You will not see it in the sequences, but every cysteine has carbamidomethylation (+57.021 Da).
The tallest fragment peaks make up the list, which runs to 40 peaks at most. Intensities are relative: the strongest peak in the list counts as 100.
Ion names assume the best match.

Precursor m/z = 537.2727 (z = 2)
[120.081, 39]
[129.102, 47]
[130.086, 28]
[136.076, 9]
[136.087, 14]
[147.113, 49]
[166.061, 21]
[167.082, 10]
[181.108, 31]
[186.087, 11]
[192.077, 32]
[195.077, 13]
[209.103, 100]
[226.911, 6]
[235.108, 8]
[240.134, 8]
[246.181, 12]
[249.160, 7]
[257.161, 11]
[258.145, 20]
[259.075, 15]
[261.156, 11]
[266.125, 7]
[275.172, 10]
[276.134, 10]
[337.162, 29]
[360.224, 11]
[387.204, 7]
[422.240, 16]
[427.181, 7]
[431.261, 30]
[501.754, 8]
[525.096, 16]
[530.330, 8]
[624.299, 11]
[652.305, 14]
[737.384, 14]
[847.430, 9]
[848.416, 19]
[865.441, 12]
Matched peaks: 209.103 [b2] | 147.113 [y1] | 129.102 [y1-H2O] | 120.081 [imm(F)] | 181.108 [a2] | 337.162 [b3] | 130.086 [y1-NH3] | 258.145 [y2-NH3] | 848.416 [y7-NH3] | 422.240 [y3] | 652.305 [b6] | 737.384 [y6] | 865.441 [y7] | 624.299 [y5] | 257.161 [y2-H2O] | 276.134 [int(FQ)] | 275.172 [y2] | 847.430 [y7-H2O] | 501.754 [y8^2] | 266.125 [int(HQ)]
Peptide matches:
1) AHQLSDFQK | 99%
Mods: none
Formula: C47H72N14O15
Calculated mass: 1072.5302 Da
Error: +0.6 ppm
Cleavages seen: 7 of 8
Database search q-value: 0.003
Stretches of unproven order: S5-D6

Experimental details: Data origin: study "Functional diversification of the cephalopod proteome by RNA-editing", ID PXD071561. Sampled organism(s): Doryteuthis pealeii. The study examines how extensive ADAR-mediated RNA editing in the squid Doryteuthis pealeii diversifies its proteome. Recoded peptides were measured by quantitative proteomics, together with acetylation, ADP-ribosylation and ubiquitin enrichments and matching abundance runs, to assess effects on protein stability, localization, modifications and activity. Protease: trypsin. Instrument = Orbitrap Exploris 480; fragmentation = HCD.